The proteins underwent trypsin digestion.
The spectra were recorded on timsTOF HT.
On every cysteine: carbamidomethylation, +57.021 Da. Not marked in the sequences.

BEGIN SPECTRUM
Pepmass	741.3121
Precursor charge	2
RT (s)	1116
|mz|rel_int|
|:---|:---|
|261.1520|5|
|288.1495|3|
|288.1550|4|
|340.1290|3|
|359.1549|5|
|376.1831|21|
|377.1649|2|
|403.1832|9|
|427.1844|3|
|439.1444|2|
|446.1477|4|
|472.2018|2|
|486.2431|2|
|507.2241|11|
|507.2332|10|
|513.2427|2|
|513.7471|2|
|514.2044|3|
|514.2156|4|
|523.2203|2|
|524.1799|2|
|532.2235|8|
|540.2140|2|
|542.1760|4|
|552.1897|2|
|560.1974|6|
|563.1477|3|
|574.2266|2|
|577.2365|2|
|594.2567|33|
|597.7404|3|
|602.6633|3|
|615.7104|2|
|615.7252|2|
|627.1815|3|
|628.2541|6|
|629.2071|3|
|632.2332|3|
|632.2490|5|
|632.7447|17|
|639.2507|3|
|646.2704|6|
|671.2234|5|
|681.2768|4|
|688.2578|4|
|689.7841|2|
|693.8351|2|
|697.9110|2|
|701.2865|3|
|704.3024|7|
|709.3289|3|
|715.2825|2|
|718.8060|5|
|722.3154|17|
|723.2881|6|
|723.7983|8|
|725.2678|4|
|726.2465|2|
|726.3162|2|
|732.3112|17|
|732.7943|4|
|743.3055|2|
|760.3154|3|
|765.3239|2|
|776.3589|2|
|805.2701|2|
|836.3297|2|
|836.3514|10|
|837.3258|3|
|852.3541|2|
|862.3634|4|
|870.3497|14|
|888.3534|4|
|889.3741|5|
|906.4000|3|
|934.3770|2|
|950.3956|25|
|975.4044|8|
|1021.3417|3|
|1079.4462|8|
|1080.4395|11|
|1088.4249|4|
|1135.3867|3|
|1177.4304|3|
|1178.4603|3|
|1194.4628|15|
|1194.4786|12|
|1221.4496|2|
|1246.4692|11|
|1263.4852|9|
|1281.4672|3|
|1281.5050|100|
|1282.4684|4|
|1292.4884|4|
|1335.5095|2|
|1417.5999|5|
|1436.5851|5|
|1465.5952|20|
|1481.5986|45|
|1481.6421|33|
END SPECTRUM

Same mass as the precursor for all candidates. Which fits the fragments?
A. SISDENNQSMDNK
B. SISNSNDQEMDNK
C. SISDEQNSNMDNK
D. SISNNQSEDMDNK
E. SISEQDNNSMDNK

Option A. Count the b and y ions that match: 19 for A, 11 for B, 15 for C, 11 for D and 12 for E.

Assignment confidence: almost certain, 99%
Marked peaks: y2 261.1520 | b3 288.1550 | y3-NH3 359.1549 | y3 376.1831 | b4 403.1832 | y4 507.2241 | b5-H2O 514.2156 | b5 532.2235 | y5-NH3 577.2365 | y5 594.2567 | y10^2+ 597.7404 | b6-H2O 628.2541 | y11-H2O^2+ 632.2490 | y11-NH3^2+ 632.7447 | b6 646.2704 | y6-H2O 704.3024 | y6 722.3154 | precursor-H2O^2+ 732.3112 | precursor-NH3^2+ 732.7943 | b7 760.3154 | y7 836.3514 | b8-H2O 870.3497 | y8 950.3956 | b9 975.4044 | y9 1079.4462 | b10-H2O 1088.4249 | y10-NH3 1177.4304 | y10 1194.4628 | b11 1221.4496 | y11-H2O 1263.4852 | y11 1281.5050 | b12 1335.5095